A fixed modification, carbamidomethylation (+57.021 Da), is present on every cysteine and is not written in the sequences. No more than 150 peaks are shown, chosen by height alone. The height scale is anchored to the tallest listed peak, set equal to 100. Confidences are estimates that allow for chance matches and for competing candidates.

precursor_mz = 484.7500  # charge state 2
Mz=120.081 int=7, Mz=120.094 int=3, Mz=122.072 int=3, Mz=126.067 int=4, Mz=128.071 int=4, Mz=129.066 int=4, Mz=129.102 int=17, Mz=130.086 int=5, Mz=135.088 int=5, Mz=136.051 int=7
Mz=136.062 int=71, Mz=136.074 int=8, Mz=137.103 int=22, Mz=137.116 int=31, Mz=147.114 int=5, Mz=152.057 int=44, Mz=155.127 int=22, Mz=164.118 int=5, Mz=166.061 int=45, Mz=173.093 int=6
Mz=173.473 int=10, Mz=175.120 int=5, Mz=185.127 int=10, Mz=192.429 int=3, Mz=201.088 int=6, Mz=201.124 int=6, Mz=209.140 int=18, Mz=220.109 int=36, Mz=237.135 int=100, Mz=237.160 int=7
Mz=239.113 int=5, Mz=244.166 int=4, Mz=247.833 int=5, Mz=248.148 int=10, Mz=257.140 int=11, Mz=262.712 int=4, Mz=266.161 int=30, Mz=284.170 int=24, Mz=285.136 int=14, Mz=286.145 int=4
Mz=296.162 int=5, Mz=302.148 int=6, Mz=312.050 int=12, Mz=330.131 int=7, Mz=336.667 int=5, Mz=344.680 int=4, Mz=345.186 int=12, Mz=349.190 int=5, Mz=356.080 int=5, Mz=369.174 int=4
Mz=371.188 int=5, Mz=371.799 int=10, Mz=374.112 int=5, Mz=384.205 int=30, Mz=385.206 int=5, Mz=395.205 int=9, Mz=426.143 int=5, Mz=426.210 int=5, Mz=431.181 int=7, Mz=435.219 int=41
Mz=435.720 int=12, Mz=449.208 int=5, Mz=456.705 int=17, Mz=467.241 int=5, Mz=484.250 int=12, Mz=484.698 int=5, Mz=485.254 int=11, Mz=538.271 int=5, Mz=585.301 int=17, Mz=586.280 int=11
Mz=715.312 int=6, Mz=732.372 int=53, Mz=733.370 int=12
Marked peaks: 155.13 -> y(1) | 284.17 -> y(2) | 585.30 -> y(5) | 732.37 -> y(6) | 435.22 -> y(7)++ | 237.14 -> b(2) | 384.21 -> b(3) | 137.12 -> y(1)-H2O | 266.16 -> y(2)-H2O | 395.21 -> y(3)-H2O | 426.21 -> y(7)-H2O++ | 467.24 -> b(4)-H2O | 538.27 -> b(5)-H2O | 209.14 -> a(2) | 330.13 -> internal AEE | 431.18 -> internal TAEE | 449.21 -> internal FTAE | 120.08 -> Imm-F | 385.21 -> b(3) iso1 | 435.72 -> y(7)++ iso1 | 733.37 -> y(6) iso1
Best hit: VHFTAEEK(+8.01) (99%)
Mods: a heavy SILAC label on K8 | Explained intensity: 45% | Organism: Homo sapiens | Observed mass: 967.485 Da | Residues whose order the peaks leave open: T4-E6

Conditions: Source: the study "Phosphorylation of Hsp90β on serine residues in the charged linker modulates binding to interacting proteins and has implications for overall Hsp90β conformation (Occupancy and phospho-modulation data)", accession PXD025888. Origin (species): Homo sapiens. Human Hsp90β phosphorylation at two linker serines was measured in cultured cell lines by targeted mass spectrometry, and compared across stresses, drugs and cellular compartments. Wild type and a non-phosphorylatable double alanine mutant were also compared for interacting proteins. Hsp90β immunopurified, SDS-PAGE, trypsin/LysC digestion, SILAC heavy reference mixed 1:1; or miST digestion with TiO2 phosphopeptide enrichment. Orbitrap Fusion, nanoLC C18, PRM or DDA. MS instrument: Orbitrap Fusion.